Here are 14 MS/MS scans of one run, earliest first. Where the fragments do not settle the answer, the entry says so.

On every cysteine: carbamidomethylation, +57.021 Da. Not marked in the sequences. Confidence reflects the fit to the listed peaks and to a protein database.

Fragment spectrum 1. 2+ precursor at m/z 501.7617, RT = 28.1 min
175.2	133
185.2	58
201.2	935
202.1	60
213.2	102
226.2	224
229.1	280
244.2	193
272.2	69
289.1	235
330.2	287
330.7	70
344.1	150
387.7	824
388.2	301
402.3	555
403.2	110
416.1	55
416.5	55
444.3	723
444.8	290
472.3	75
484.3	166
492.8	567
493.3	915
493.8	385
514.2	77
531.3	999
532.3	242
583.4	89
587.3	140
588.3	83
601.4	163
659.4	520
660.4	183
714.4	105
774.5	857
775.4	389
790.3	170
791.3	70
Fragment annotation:
175.2,y1
289.1,y2
402.3,y3
531.3,y4
659.4,y5
330.2,y5++
774.5,y6
387.7,y6++
444.3,y7++
229.1,b2
344.1,b3
472.3,b4
601.4,b5
714.4,b6
272.2,y2-NH3
514.2,y4-NH3
583.4,b5-H2O
201.2,a2
492.8,prec-H2O++
403.2,y3 13C
532.3,y4 13C
660.4,y5 13C
775.4,y6 13C
Interpretation: DIDKELNR [99%]
Source protein: 60S ribosomal protein L3 (AB1Y20_021174, A0AB34JLI9)

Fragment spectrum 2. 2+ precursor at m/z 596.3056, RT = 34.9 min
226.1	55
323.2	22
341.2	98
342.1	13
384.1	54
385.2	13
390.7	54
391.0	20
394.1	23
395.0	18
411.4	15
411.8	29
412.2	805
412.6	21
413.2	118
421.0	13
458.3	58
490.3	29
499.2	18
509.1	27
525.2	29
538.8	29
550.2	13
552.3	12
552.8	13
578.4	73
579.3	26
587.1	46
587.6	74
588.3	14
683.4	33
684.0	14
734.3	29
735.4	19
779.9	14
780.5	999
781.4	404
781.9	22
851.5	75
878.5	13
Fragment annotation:
458.3,y4
683.4,y7
780.5,y8
390.7,y8++
851.5,y9
490.3,y10++
538.8,y11++
341.2,b3
412.2,b4
734.3,b8
323.2,b3-H2O
394.1,b4-H2O
384.1,a4
578.4,a6
781.4,y8 13C
Interpretation: DPQAPPGAPVSR [99%]
Source protein: glycerol-3-phosphate dehydrogenase (AB1Y20_021276, A0AB34JLL2)

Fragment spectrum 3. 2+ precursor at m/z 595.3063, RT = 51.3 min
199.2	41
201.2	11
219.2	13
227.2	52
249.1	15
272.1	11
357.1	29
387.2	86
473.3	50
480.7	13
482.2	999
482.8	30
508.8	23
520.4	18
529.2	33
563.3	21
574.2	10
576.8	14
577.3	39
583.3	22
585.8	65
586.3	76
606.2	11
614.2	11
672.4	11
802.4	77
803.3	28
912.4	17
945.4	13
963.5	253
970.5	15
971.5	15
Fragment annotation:
577.3,y5
963.5,y9
227.2,b2
387.2,y3-H2O
473.3,y9-H2O++
199.2,a2
482.2,b5 or y9++
586.3,prec-H2O++
Interpretation: LLPGTMTAEEK [85%]
Source protein: Coatomer subunit alpha (AB1Y20_023311, A0AB34JGL1)

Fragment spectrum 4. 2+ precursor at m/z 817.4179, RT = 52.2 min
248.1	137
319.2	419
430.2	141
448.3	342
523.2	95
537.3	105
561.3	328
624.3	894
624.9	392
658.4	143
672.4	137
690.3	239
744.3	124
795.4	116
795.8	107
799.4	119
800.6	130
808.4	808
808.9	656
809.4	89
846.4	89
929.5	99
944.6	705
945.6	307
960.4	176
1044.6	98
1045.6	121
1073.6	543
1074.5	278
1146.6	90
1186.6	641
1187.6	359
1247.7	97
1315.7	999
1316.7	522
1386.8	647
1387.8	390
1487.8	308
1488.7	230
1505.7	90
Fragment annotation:
248.1,y2
319.2,y3
448.3,y4
561.3,y5
944.6,y8
1146.6,y10
1247.7,y11
624.3,y11++
690.3,b7
846.4,b8
960.4,b9
1073.6,b10
537.3,b10++
1186.6,b11
1315.7,b12
658.4,b12++
1386.8,b13
1487.8,b14
744.3,b14++
430.2,y4-H2O
672.4,b7-H2O
1045.6,a10
808.4,prec-H2O++
945.6,y8 13C
1074.5,b10 13C
1187.6,b11 13C
1316.7,b12 13C
1387.8,b13 13C
1488.7,b14 13C
Interpretation: ATVDTSDRNILEATK [99%]
Source protein: Uncharacterized protein (AB1Y20_008974, A0AB34K2I1)

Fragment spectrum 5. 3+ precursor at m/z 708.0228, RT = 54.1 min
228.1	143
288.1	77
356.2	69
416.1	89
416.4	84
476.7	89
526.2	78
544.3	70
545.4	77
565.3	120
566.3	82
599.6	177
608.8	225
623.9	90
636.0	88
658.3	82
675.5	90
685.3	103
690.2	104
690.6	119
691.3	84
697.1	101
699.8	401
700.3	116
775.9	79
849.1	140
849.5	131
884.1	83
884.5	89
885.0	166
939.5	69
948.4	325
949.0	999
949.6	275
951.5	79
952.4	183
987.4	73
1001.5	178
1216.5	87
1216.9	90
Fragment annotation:
565.3,y5
951.5,y9
476.7,y9++
884.1,y16++
948.4,y17++
228.1,b2
356.2,b3
685.3,b6-NH3
Interpretation: VQQAFQVQQNPSSDPAHIK [60%]

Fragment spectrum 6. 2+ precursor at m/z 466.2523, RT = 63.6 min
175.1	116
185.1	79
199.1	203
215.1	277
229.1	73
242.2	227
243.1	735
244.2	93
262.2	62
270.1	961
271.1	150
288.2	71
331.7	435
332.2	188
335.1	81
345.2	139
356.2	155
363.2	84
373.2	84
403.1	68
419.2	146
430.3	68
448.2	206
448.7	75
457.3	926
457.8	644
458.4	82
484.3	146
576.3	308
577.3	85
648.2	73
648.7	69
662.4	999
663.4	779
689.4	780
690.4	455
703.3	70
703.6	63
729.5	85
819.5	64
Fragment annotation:
175.1,y1
335.1,y2
448.2,y3
576.3,y4
689.4,y5
345.2,y5++
243.1,b2
356.2,b3
484.3,b4
430.3,y3-H2O
215.1,a2
457.3,prec-H2O++
577.3,y4 13C
690.4,y5 13C
Interpretation: LELQLCR [99%]
Source protein: Uncharacterized protein (AB1Y20_009415, A0AB34K0N2)

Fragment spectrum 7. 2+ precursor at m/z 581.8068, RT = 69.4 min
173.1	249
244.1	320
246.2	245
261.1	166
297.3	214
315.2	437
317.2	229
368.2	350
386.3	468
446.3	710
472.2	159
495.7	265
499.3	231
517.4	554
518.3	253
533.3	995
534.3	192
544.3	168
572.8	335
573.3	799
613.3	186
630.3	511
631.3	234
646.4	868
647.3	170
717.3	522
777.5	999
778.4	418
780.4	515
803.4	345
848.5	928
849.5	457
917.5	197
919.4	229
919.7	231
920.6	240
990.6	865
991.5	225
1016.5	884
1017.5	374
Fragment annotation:
246.2,y2
317.2,y3
446.3,y4
533.3,y5
646.4,y6
777.5,y7
848.5,y8
919.4,y9
990.6,y10
495.7,y10++
173.1,b2
244.1,b3
315.2,b4
386.3,b5
517.4,b6
630.3,b7
717.3,b8
917.5,b10
1016.5,b11
297.3,b4-H2O
368.2,b5-H2O
499.3,b6-H2O
572.8,prec-H2O++
518.3,b6 13C
534.3,y5 13C
631.3,b7 13C
647.3,y6 13C
778.4,y7 13C
849.5,y8 13C
991.5,y10 13C
1017.5,b11 13C
Interpretation: TAAAAMLSEAVK [99%]
Source protein: Uncharacterized protein (AB1Y20_003908, A0AB34J558)

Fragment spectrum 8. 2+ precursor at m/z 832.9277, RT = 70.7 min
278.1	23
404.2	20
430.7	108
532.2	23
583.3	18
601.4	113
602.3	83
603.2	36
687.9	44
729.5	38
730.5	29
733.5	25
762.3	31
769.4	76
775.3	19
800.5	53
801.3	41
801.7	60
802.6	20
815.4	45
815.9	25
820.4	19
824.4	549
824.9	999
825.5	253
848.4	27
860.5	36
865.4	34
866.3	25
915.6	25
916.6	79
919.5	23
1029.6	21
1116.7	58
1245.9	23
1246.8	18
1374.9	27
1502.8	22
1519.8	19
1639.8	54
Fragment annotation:
278.1,y2
601.4,y5
729.5,y6
800.5,y7
915.6,y8
865.4,b7
1519.8,y13-NH3
404.2,b3-NH3
532.2,b4-H2O
733.5,b6-NH3
848.4,b7-NH3
919.5,b8-NH3
824.9,prec-NH3++
Interpretation: QYEESLDAKPLLMK [90%]
Source protein: Peroxisomal membrane protein MPV17 (AB1Y20_000207, A0AB34K7J3)

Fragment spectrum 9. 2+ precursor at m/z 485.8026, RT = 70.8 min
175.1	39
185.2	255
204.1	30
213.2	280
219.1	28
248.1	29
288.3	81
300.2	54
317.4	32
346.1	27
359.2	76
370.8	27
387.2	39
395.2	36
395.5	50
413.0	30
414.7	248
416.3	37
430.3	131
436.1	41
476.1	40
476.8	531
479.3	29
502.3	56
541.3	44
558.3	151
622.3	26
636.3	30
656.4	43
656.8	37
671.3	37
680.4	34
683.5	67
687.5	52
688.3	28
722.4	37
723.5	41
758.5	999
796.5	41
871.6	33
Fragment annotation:
175.1,y1
288.3,y2
359.2,y3
430.3,y4
558.3,y5
671.3,y6
758.5,y7
871.6,y8
213.2,b2
300.2,b3
683.5,b7
796.5,b8
185.2,a2
476.8,prec-H2O++
Interpretation: VLSLQAAIR [99%]
Source protein: Tetratricopeptide repeat protein 30 (AB1Y20_000279, A0AB34K5E6)

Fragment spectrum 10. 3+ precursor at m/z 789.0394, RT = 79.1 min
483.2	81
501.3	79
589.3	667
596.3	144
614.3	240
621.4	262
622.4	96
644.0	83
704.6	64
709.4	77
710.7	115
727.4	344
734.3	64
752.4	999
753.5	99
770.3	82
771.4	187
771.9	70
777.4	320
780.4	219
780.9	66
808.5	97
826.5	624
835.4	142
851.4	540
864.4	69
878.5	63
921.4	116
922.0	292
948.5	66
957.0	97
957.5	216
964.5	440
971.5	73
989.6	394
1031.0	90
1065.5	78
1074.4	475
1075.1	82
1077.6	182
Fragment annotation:
621.4,y5
835.4,y7
770.3,y14++
957.0,y18++
1031.0,y19++
1074.4,y20++
1077.6,y10-NH3
921.4,y17++ or b18++
622.4,y5 13C
Interpretation: FASFASSESNDKTGTTLPDYVK [90%]
Source protein: Histidine kinase/HSP90-like ATPase domain-containing protein (AB1Y20_002618, A0AB34JB56)

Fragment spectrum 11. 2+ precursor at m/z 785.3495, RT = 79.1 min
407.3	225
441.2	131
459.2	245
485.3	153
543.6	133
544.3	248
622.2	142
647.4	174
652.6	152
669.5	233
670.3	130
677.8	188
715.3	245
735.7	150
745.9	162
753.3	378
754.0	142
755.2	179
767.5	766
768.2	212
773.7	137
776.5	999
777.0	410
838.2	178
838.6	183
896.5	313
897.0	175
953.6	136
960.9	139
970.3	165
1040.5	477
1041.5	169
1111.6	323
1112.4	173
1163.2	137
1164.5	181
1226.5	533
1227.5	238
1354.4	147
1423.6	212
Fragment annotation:
407.3,y3
544.3,y4
838.6,y6
953.6,y7
1040.5,y8
1111.6,y9
1226.5,y10
677.8,y11++
459.2,b4
1423.6,b12
441.2,b4-H2O
715.3,b7-NH3
776.5,prec-H2O++
1041.5,y8 13C
1112.4,y9 13C
1227.5,y10 13C
Interpretation: SQQDASDYMHFLK [99%]
Source protein: Cyclic nucleotide-binding domain-containing protein (AB1Y20_006980, A0AB34J013)

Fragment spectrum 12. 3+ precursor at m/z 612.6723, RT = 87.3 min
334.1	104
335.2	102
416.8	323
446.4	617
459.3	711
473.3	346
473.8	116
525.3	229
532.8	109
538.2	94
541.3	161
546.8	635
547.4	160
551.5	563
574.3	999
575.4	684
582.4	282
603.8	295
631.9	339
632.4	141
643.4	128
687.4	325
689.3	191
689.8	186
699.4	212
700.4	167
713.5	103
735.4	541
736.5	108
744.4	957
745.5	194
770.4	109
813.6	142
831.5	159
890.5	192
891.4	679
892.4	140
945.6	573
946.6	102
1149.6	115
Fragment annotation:
459.3,y4
574.3,y5
687.4,y6
744.4,y7
891.4,y8
446.4,y8++
551.5,y10++
735.4,b7
416.8,b8++
945.6,b9
473.3,b9++
546.8,b10++
1149.6,b11
631.9,b12++
689.3,b13++
831.5,b16++
736.5,b7 13C
745.5,y7 13C
892.4,y8 13C
946.6,b9 13C
Interpretation: VIHTANVPIFGIDGNIR [99%]
Source protein: histidine kinase (AB1Y20_010447, A0AB34IPK4)

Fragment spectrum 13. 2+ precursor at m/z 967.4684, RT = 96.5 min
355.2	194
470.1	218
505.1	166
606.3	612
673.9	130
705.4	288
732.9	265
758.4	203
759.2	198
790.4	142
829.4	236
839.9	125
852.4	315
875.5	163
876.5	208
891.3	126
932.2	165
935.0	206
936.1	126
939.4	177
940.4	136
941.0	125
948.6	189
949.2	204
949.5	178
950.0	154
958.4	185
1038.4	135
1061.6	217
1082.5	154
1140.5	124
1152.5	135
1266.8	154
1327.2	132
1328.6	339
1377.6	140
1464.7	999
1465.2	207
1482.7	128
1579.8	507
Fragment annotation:
505.1,y5
606.3,y6
705.4,y7
852.4,y8
1038.4,y9
1152.5,y10
1266.8,y11
1464.7,y13
732.9,y13++
1579.8,y14
790.4,y14++
839.9,y15++
875.5,y16++
932.2,y17++
355.2,b4
470.1,b5
1082.5,b10
1328.6,b12
958.4,prec-H2O++
Interpretation: AIAVDPTNNWFVTGSADR [99%]
Source protein: Pleiotropic regulator 1 (AB1Y20_006122, A0AB34J1P7)

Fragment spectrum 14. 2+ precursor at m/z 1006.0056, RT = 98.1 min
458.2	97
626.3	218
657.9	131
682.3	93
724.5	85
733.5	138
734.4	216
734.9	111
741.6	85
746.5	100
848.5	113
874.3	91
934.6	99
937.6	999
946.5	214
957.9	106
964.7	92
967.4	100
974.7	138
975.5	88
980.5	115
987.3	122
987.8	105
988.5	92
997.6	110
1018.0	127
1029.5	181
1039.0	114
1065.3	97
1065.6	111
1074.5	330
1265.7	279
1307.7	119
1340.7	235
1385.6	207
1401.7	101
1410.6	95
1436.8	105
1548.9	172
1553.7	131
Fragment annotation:
626.3,y6
741.6,y7
937.6,y9
1065.6,y10
1307.7,y12
946.5,b9
1074.5,b10
1385.6,b13
1553.7,b15
1436.8,y13-H2O
458.2,y4 or a5
Interpretation: ADLGEAFELQPVDPAPSVR [90%]
Source protein: Uncharacterized protein (AB1Y20_003898, A0AB34J612)

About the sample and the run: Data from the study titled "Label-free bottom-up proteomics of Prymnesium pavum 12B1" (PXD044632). In terms of species, the sample is from Prymnesium parvum. Lyophilized cells lysed in urea/SDS buffer, sonicated, reduced (DTT), alkylated (IAA), trypsin digested; nanoLC C18 (150 mm) 183-min gradient, Orbitrap Fusion positive mode, data-dependent HCD with ion-trap MS2. Recorded for this sample: strain: 12B1; material: lyophilized cell pellet; extract: tryptic peptides (urea/SDS lysate). Digestion: trypsin. MS2 spectra: CID, acquired on Orbitrap Fusion. MS2 resolution: low (0.5 m/z tolerance).